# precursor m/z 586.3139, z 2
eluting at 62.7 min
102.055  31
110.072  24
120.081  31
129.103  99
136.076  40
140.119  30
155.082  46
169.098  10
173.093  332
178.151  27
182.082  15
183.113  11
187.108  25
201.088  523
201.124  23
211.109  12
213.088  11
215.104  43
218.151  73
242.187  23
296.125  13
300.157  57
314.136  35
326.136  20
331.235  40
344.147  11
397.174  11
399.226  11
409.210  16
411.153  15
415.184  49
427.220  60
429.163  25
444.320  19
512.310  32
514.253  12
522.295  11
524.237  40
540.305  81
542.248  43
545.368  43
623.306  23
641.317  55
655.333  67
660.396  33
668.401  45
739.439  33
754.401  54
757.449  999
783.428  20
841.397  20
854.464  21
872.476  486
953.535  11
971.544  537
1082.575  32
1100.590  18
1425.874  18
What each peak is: 218.151 y2 +KA, 331.235 y3 +L, 444.320 y4 +I, 545.368 y5 +T, 660.396 y6 +D, 757.449 y7 +P, 872.476 y8 +D, 971.544 y9 +V, 1100.590 y10 +E, 201.088 b2 +AE, 300.157 b3 +V, 415.184 b4 +D, 841.397 b8, 1082.575 b10 +LK, 201.124 y2-NH3, 739.439 y7-H2O, 854.464 y8-H2O, 953.535 y9-H2O, 397.174 b4-H2O, 173.093 a2, 187.108 internal VD-CO, 213.088 internal DP, 215.104 internal VD, 242.187 internal LK, 296.125 internal PDT-H2O, 314.136 internal PDT, 326.136 internal EVD-H2O, 344.147 internal EVD, 427.220 internal PDTI, 429.163 internal DPDT, 540.305 internal PDTIL, 668.401 internal PDTILK, 102.055 immonium E
Putative peptide: AEVDPDTILKA
Reliability: 0.99
Next best: none
Mods: none; Formula: C51H86N12O19; Calculated mass: 1170.6132 Da; Precursor error: +0.0 ppm; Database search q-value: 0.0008; Precursor neutral mass: 1170.613 Da

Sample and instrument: The biological material was derived from Homo sapiens. Immunopeptidomics of HLA class I peptides from HCT116 colon cancer cells treated with the PRMT5 inhibitor T1-44 or DMSO vehicle. The aim is to find retained-intron-derived peptides presented on MHC class I after PRMT5 inhibition. Sample details: strain: HCT116; material: colon cancer cells. These are peptides measured without any protease digest. The data come from Orbitrap Fusion Lumos.